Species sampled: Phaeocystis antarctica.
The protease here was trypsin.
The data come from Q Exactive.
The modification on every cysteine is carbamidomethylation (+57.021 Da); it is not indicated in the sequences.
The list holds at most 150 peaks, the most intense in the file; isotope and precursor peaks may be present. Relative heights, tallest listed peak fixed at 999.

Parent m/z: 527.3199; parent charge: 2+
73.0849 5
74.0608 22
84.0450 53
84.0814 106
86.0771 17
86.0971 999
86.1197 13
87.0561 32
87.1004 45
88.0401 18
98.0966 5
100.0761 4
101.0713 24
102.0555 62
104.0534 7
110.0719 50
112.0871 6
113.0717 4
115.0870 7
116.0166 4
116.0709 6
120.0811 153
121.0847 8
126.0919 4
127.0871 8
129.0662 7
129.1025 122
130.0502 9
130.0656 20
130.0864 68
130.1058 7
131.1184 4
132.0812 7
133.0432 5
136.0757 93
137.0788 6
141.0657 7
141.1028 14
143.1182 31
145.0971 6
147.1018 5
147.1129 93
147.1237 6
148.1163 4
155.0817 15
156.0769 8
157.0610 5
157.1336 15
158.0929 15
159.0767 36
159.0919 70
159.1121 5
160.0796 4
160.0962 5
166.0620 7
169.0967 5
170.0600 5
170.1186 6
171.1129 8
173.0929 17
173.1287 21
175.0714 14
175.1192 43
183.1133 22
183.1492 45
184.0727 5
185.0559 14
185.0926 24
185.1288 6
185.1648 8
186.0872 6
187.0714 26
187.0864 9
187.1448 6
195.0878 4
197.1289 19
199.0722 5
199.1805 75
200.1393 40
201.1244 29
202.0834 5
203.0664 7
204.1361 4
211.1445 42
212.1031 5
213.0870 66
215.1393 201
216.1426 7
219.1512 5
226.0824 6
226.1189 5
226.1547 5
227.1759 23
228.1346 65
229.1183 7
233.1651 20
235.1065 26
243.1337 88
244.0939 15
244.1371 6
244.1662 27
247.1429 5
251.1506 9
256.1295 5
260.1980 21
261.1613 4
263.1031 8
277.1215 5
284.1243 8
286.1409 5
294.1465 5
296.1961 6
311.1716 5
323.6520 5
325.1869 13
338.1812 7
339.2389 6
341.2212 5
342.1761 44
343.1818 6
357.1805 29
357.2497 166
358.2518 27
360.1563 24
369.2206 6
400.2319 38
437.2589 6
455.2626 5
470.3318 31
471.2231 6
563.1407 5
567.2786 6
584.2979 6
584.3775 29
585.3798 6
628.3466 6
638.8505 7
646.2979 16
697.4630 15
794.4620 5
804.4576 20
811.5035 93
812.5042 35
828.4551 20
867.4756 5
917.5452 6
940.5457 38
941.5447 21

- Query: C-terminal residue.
  Lysine (K)

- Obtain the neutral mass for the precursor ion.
  1052.625 Da, which is the difference m/z − 1.00728 multiplied by 2.

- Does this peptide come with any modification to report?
  Modifications to report: none.

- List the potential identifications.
  #1 IENINLPIK, near certain, 98%

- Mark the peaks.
  86.0971 (immonium L/I), 215.1393 (a2), 357.2497 (y3), 129.1025 (y1-H2O), 84.0814 (immonium K-NH3), 147.1129 (y1), 811.5035 (y7), 243.1337 (b2), 130.0864 (y1-NH3), 228.1346 (internal NI), 102.0555 (immonium E), 84.0450 (immonium E-H2O), 87.1004 (immonium L/I isotope), 183.1492 (internal LP-CO), 342.1761 (internal NIN), 211.1445 (internal LP), 200.1393 (internal NI-CO), 940.5457 (y8), 812.5042 (y7 isotope), 87.0561 (immonium N), 470.3318 (y4), 357.1805 (b3), 584.3775 (y5), 358.2518 (y3 isotope), 941.5447 (y8 isotope), 260.1980 (y2), 697.4630 (y6), 244.0939 (internal EN), 325.1869 (internal NLP), 216.1426 (a2 isotope), 471.2231 (internal ENIN), 244.1371 (b2 isotope), 339.2389 (y3-H2O), 567.2786 (b5-NH3), 585.3798 (y5 isotope), 343.1818 (internal NIN isotope), 226.0824 (internal EN-H2O), 455.2626 (internal NINL), 341.2212 (internal INL), 148.1163 (y1 isotope)